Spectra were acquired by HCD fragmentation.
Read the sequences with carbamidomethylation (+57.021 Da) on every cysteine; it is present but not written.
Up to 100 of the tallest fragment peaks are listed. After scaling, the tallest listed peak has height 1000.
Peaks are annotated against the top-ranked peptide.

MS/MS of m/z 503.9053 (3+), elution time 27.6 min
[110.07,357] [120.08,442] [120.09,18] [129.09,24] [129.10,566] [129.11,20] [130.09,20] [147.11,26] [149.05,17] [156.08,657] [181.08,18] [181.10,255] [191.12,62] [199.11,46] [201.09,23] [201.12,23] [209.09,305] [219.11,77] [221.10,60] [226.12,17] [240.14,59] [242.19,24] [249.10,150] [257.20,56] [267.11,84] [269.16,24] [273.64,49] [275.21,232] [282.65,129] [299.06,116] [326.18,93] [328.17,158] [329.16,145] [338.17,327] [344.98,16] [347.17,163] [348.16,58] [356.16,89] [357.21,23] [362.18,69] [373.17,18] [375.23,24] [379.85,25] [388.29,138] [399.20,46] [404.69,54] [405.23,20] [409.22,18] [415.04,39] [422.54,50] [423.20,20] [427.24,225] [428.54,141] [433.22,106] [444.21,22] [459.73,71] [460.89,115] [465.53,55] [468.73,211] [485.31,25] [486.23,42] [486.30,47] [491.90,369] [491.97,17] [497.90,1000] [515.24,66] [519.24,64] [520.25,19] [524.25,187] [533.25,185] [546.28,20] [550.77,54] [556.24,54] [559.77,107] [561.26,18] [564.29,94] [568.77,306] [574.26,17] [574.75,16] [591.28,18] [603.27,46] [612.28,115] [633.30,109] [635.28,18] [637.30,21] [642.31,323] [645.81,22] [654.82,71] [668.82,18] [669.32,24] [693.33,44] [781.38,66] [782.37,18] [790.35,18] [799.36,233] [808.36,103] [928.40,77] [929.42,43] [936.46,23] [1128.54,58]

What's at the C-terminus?
Histidine, i.e. H.

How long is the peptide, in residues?
Peptide length = 13 residues.

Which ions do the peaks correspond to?
156.08 → y1
269.16 → y2
326.18 → y3
564.29 → y5
282.65 → y5²⁺
693.33 → y6
347.17 → y6²⁺
808.36 → y7
404.69 → y7²⁺
936.46 → y8
468.73 → y8²⁺
568.77 → y10²⁺
642.31 → y11²⁺
428.54 → y11³⁺
460.89 → y12³⁺
409.22 → y4-H2O
546.28 → y5-H2O
273.64 → y5-H2O²⁺
338.17 → y6-H2O²⁺
790.35 → y7-H2O
459.73 → y8-H2O²⁺
524.25 → y9-H2O²⁺
559.77 → y10-H2O²⁺
633.30 → y11-H2O²⁺
209.09 → b2-H2O
356.16 → b3-H2O
556.24 → b5-H2O
799.36 → b7-H2O
928.40 → b8-H2O
612.28 → b11-H2O²⁺
668.82 → b12-H2O²⁺
199.11 → a2
497.90 → parent-H2O³⁺
191.12 → int FA-CO
201.09 → int AE
219.11 → int FA
249.10 → int EH-H2O
267.11 → int EH
348.16 → int FAE
373.17 → int EKD
444.21 → int AEKD
110.07 → immonium H
120.08 → immonium F
669.32 → b12-H2O²⁺ iso1

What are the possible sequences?
EPFAEKDEHTGIH, very high, 99%